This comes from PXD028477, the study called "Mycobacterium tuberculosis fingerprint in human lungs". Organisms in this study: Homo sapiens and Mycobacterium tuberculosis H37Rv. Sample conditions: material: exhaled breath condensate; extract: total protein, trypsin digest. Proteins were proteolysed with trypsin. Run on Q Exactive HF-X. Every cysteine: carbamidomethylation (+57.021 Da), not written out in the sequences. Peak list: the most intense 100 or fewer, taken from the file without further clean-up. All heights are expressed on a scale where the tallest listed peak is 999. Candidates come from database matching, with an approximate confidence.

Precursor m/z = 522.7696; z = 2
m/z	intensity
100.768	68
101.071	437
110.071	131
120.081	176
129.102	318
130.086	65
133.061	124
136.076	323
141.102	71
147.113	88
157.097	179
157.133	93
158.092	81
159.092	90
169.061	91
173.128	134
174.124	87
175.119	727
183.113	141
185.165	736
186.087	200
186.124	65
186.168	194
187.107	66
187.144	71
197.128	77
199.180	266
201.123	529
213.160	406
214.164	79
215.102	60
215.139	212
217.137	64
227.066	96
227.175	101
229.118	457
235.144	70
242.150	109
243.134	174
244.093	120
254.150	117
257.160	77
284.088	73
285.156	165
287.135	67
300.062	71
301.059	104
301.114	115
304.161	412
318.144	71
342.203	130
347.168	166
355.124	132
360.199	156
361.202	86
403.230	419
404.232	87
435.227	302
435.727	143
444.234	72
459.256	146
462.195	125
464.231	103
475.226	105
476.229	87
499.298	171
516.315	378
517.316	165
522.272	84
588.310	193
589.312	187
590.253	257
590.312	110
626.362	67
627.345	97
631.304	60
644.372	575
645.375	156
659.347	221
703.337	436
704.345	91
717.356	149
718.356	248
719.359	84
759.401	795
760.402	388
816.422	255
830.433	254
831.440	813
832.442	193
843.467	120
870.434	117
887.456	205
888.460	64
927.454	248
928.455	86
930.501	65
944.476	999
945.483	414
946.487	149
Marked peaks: y1 = 175.119, y3 = 347.168, y4 = 462.195, y5 = 590.253, y6 = 703.337, y7 = 816.422, b2 = 229.118, b3 = 342.203, y1-NH3 = 158.092, a2 = 201.123, immonium Q = 101.071, y6 iso1 = 704.345
Peptide call: DLLLQDGDR, confident
Mass error: -0.1 ppm
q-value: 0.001
Source protein: Putative lipoprotein LprH (lprH, P9WK43)
Precursor neutral mass: 1043.525 Da
Order not fixed by the main ion series: D1-L2, G7-D8
Probably co-isolated: VILEIDNAR [z=2] - b2 = 213.160, y3 = 360.199, y4 = 475.226, y5 = 588.310, y6 = 717.356, y7 = 830.433